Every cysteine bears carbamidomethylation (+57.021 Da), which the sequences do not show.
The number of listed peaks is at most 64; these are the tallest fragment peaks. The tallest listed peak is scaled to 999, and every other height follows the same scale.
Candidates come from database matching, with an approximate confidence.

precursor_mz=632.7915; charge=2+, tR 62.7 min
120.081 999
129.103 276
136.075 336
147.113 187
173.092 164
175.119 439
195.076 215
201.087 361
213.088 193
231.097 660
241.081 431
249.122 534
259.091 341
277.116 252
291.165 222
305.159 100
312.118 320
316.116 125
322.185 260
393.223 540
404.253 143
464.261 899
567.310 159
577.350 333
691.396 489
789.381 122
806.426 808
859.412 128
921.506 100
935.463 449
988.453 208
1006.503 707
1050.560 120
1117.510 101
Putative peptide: FEEYEYLGSK - 99%
Modified residues: none
Formula: C59H81N11O20
Calculated monoisotopic mass: 1263.5659 Da
Error: +2.0 ppm
Explained intensity: 30%
Peak annotations:
mz,ion
120.081,Imm-F
129.103,y1-H2O
136.075,Imm-Y
147.113,y1
249.122,a2
277.116,b2
291.165,y3
404.253,y4
567.310,y5
859.412,y7
988.453,y8
1117.510,y9

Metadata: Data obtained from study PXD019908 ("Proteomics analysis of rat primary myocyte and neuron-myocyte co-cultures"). The sample originates from Rattus norvegicus. Recorded for this sample: material: neonatal cardiomyocyte and sympathetic neuron co-culture cells; treatment: co-culture with sympathetic stellate neurons. The sample was digested using trypsin. The peptides were measured on Q Exactive.